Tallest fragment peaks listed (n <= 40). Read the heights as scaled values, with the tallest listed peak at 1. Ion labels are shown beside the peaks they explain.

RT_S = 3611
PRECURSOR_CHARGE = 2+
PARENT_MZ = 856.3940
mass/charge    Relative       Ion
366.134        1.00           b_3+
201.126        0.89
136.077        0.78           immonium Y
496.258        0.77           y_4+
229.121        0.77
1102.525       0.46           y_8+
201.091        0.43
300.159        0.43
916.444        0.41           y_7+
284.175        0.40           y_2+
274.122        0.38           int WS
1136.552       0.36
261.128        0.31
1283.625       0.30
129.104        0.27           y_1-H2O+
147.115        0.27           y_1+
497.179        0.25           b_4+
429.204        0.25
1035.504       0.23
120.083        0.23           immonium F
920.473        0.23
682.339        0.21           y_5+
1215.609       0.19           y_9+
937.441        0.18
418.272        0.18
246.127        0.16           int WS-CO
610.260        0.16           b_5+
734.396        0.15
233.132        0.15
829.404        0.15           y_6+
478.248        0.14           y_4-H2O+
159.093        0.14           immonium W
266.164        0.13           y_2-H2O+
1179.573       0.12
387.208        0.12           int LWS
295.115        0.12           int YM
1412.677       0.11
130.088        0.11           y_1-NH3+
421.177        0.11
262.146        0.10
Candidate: SDYMLWSFWPDHK
Confidence: very strong
Mass error: +13.7 ppm | Backbone bonds with an ion: 9 of 12 | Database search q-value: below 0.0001 | Neutral mass: 1710.773 Da | Order taken from the database: S1-Y3, P10-D11

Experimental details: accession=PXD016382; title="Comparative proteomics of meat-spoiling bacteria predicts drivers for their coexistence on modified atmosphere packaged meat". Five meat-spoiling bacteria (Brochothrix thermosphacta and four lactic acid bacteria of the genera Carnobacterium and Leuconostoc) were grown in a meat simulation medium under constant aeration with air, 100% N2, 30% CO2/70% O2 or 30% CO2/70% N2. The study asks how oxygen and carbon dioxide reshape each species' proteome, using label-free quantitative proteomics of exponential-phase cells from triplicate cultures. Recorded for this sample: material: bacterial cells; medium: meat simulation medium; time: exponential growth phase. Proteins were subjected to digestion with trypsin. Instrument: Q Exactive HF-X, HCD.